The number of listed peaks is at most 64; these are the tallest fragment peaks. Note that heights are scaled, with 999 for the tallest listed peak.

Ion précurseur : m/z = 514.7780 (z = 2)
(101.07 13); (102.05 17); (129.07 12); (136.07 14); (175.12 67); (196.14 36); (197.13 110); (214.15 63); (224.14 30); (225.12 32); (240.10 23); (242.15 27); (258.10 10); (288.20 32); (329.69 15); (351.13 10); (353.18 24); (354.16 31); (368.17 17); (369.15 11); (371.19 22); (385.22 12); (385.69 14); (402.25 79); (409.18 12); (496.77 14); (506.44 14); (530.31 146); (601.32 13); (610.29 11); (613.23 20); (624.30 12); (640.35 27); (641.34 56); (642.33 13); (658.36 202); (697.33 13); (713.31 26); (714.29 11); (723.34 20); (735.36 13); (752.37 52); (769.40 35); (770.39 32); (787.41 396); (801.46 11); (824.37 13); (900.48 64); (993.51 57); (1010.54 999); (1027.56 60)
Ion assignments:
101.07 → a1
102.05 → immonium E
175.12 → y1
214.15 → a2
224.14 → b2-H2O
225.12 → b2-NH3
242.15 → b2
288.20 → y2
329.69 → y5^2
353.18 → b3-H2O
354.16 → b3-NH3
371.19 → b3
385.22 → y3-NH3
385.69 → y6-NH3^2
402.25 → y3
530.31 → y4
610.29 → b5-NH3
641.34 → y5-NH3
658.36 → y5
723.34 → b6-H2O
769.40 → y6-H2O
770.39 → y6-NH3
787.41 → y6
900.48 → y7
Sequence: QLEQQNIR
Estimated probability: 99%
Lower-ranked matches: none found
Formula: C42H73N15O15
Calculated monoisotopic mass: 1027.5411 Da
Precursor error: +0.4 ppm
Matched intensity: 47%
Protein's organism: Drosophila melanogaster
Measured neutral mass: 1027.541 Da

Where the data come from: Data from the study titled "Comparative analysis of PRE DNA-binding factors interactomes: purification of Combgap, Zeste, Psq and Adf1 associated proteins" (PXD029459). The biological source of the sample is Drosophila melanogaster. Recorded for this sample: strain: S2 cells; material: nuclear extract; extract: immunoprecipitation eluate. The proteins had been digested by trypsin. Analysis was carried out on Orbitrap Fusion Lumos.